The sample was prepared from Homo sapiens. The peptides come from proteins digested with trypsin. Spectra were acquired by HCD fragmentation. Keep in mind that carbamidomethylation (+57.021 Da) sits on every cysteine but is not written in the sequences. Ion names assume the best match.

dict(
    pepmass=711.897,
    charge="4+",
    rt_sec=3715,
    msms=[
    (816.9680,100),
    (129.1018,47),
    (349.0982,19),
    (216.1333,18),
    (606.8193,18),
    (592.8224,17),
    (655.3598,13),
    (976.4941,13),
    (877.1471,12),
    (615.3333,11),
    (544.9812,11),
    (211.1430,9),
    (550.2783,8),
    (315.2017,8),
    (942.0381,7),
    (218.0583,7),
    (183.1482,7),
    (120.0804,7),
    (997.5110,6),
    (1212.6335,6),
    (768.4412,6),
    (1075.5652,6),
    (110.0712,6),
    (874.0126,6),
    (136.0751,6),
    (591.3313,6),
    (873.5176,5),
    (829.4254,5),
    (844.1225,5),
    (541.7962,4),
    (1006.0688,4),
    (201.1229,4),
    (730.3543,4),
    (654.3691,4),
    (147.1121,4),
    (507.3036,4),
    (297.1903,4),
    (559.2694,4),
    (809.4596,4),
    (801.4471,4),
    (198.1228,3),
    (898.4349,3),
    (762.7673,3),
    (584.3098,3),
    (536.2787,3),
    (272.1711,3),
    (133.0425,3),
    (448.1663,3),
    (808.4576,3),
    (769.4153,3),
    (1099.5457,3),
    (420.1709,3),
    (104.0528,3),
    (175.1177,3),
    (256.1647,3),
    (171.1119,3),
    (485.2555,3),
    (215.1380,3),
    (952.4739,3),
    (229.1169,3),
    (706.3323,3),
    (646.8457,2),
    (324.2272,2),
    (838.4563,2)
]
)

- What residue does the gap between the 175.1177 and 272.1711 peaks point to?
  Measured gap 97.0534 versus residue mass 97.0528: a match to proline (P).

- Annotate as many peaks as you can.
  175.1177 [y1 +R], 272.1711 [y2 +P], 485.2555 [y8^2], 541.7962 [y9^2 +I], 591.3313 [y10^2 +V], 816.9680 [y14^2], 544.9812 [y14^3], 873.5176 [y15^2 +I], 942.0381 [y16^2 +H], 1006.0688 [y17^2 +Q], 762.7673 [y19^3 +FK], 844.1225 [y21^3 +ED], 877.1471 [y22^3 +V], 216.1333 [b2 +SK], 315.2017 [b3 +V], 559.2694 [b5 +ED], 706.3323 [b6 +F], 1099.5457 [b9 +KQH], 550.2783 [b9^2], 1212.6335 [b10 +I], 606.8193 [b10^2], 1075.5652 [b18^2], 952.4739 [y8-NH3], 808.4576 [y14-NH3^2], 198.1228 [b2-H2O], 297.1903 [b3-H2O], 171.1119 [int(GL)], 183.1482 [int(IP-CO)], 201.1229 [int(VE-CO)], 211.1430 [int(IP)], 229.1169 [int(VE)], 324.2272 [int(IPL)], 507.3036 [int(KQHI)], 110.0712 [imm. H], 120.0804 [imm. F], 133.0425 [imm. C(cam)], 874.0126 [y15^2 iso1]

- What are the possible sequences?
  SKVEDFKQHIPLIQVICNPGLRPR, 99%

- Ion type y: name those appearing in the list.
  y1, y2, y8, y9, y10, y14, y15, y16, y17, y19, y21 and y22.